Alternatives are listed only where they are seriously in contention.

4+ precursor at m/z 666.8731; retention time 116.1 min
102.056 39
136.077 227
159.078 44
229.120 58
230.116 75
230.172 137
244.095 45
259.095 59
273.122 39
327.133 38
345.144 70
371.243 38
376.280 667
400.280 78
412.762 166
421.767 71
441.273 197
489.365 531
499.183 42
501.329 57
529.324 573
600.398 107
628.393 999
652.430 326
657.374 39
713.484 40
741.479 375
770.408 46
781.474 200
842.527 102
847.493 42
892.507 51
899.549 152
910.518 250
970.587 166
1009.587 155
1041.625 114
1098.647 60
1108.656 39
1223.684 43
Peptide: (+229.16)-GIEVITGAAGNTQDVVEEYLK(+229.16), 99%
Calculated monoisotopic mass: 2663.4424 Da; Precursor mass error: +7.8 ppm; Source protein: Dinitrogenase iron-molybdenum cofactor biosynthesis protein (Dhaf_1986, B8FRB1); Protein positions: 78-98; Observed mass: 2663.463 Da
Assignments:
102.056 39 Imm-E
136.077 227 Imm-Y
159.078 44 int(TG)
229.120 58 int(EV)
230.116 75 int(TQ)
230.172 137 tag ion
244.095 45 int(QD)
259.095 59 int(EE)
273.122 39 int(GNT)
327.133 38 int(TQD-H2O)
345.144 70 int(TQD)
371.243 38 none
376.280 667 y1
400.280 78 b2
412.762 166 none
421.767 71 none
441.273 197 none
489.365 531 y2
499.183 42 none
501.329 57 a3
529.324 573 b3
600.398 107 a4
628.393 999 b4
652.430 326 y3
657.374 39 none
713.484 40 a5
741.479 375 b5
770.408 46 none
781.474 200 y4
842.527 102 b6
847.493 42 none
892.507 51 y5-H2O
899.549 152 b7
910.518 250 y5
970.587 166 b8
1009.587 155 y6
1041.625 114 b9
1098.647 60 b10
1108.656 39 y7
1223.684 43 y8

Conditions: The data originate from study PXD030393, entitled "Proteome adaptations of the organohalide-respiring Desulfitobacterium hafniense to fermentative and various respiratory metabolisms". Taxon: Desulfitobacterium hafniense DCB-2. Sample conditions: strain: DCB-2; material: cells; extract: OFF-Gel peptide fraction; fraction: 01. Digestion enzyme: trypsin. Instrument: Orbitrap Fusion Lumos; fragmentation: HCD.